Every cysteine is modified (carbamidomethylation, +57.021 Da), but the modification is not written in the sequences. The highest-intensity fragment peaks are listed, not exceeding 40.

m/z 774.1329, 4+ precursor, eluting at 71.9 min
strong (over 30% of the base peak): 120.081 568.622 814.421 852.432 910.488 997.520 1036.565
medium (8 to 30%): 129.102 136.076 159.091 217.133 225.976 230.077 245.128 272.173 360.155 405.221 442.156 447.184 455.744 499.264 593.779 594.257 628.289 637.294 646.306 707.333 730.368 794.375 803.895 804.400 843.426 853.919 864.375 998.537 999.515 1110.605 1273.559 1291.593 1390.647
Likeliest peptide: DNTEPGHIPGSVSVPFDSFLSPSGHFLPR [fairly confident, 90%]
PTMs: none
Formula: C140H205N37O43
Explained intensity: 74%
Backbone bonds with an ion: 10 of 28
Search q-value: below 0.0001
Measured neutral mass: 3092.502 Da
Stretches of unproven order: D1-N2, T3-I8, P9-S13, D17-F19, P22-L27, P28-R29
Peak assignments: 120.081 = F immonium, 217.133 = int(PF-28), 230.077 = b2, 245.128 = int(PF), 272.173 = y2, 360.155 = int(PFD), 405.221 = int(PGHI), 442.156 = b4-18, 447.184 = int(PFDS), 455.744 = y8^2+, 499.264 = y9^2+, 568.622 = y15^3+, 593.779 = b12-18^2+, 594.257 = int(PFDSF), 637.294 = b13-18^2+, 646.306 = b13^2+, 730.368 = y13^2+, 803.895 = y14^2+, 804.400 = y14^2+ iso1, 843.426 = y15-18^2+, 852.432 = y15^2+, 864.375 = b8, 910.488 = y8, 997.520 = y9, 1110.605 = y10, 1291.593 = b13, 1390.647 = b14

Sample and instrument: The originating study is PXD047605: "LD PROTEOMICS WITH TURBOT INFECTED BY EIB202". Species: Scophthalmus maximus. Experimental condition: material: liver lipid droplets; time: 48 hours post-injection; treatment: PBS injection (control). The digesting enzyme was trypsin. Fragment spectra were generated by HCD and measured on Q Exactive HF.